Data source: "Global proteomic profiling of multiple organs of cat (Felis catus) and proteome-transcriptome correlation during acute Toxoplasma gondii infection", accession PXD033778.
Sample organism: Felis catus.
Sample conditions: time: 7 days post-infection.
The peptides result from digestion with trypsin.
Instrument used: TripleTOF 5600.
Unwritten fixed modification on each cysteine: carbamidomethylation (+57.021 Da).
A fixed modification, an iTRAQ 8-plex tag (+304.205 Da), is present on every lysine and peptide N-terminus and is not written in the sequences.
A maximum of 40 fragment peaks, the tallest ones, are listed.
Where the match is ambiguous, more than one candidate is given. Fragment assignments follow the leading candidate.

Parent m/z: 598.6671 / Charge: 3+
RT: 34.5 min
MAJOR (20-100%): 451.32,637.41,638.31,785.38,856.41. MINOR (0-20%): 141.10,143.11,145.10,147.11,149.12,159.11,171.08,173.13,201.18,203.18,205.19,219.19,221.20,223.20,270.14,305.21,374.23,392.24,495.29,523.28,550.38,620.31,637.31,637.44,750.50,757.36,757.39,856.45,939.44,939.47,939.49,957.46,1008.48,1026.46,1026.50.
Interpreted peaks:
| m/z | ion |
|---|---|
| 638.31 | b_3 |
| 785.38 | b_4 |
| 451.32 | y_1 |
| 637.41 | y_3 |
| 856.41 | b_5 |
| 550.38 | y_2 |
| 392.24 | b_1 |
| 523.28 | b_2 |
| 305.21 | tag ion |
| 957.46 | b_6 |
| 750.50 | y_4 |
| 495.29 | a_2 |
| 620.31 | b_3-H2O |
Peptide call: SMDFATSLSVK (confident)
Chemical formula: C65[13C]14H132N18[15N]2O24S
Theoretical neutral mass: 1792.9854 Da
Precursor error: -3.3 ppm
Explained intensity: 63%
Bond coverage: 10 of 10
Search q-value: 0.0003
Neutral mass: 1792.979 Da
Order not fixed by the main ion series: none